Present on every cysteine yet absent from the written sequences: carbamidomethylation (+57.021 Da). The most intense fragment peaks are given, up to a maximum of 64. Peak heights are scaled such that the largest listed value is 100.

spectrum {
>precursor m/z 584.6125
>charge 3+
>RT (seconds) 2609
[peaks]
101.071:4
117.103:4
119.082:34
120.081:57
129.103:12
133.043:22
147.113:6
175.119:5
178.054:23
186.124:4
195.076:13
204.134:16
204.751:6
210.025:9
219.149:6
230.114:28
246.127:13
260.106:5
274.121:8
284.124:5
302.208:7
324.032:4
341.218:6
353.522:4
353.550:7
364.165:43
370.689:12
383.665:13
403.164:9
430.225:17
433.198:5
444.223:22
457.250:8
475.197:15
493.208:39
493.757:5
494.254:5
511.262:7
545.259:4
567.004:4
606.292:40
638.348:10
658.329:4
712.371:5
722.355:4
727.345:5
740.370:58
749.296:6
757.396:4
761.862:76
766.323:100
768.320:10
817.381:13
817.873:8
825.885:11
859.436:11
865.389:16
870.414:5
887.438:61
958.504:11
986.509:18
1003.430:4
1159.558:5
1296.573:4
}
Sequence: TQARPGEFVCIECGK
Conf.: 99%
Mods: only the fixed ones
Molecular formula: C73H118N22O24S2
Theoretical neutral mass: 1750.8131 Da
Intensity explained: 76%
From protein: Zinc finger protein 516 (ZNF516, Q92618)
Protein's organism: Homo sapiens
Neutral mass: 1750.816 Da
Residues the ladder does not order: A3-R4, P5-E7
Explained peaks: 147.113 is y1, 204.134 is y2, 364.165 is y3, 493.208 is y4, 606.292 is y5, 766.323 is y6, 383.665 is y6²⁺, 865.389 is y7, 433.198 is y7²⁺, 761.862 is y13²⁺, 825.885 is y14²⁺, 230.114 is b2, 457.250 is b4, 740.370 is b7, 370.689 is b7²⁺, 887.438 is b8, 444.223 is b8²⁺, 986.509 is b9, 493.757 is b9²⁺, 129.103 is y1-H2O, 186.124 is y2-H2O, 475.197 is y4-H2O, 749.296 is y6-NH3, 817.381 is y14-NH3²⁺, 284.124 is b3-NH3, 722.355 is b7-H2O, 870.414 is b8-NH3, 712.371 is a7, 246.127 is internal-CI-CO, 260.106 is internal-VC, 274.121 is internal-CI, 403.164 is internal-CIE, 101.071 is imm(Q), 120.081 is imm(F), 133.043 is imm(C(cam)), 494.254 is b9²⁺ iso1

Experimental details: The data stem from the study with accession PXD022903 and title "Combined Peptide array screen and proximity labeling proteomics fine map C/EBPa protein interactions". Biological source: Homo sapiens. The sample: strain: NB4; material: cells; extract: neutravidin pulldown of biotinylated proteins; method: BioID, label-free DDA, Q Exactive HF-X. Digestion was done with trypsin. The data were collected using HCD fragmentation.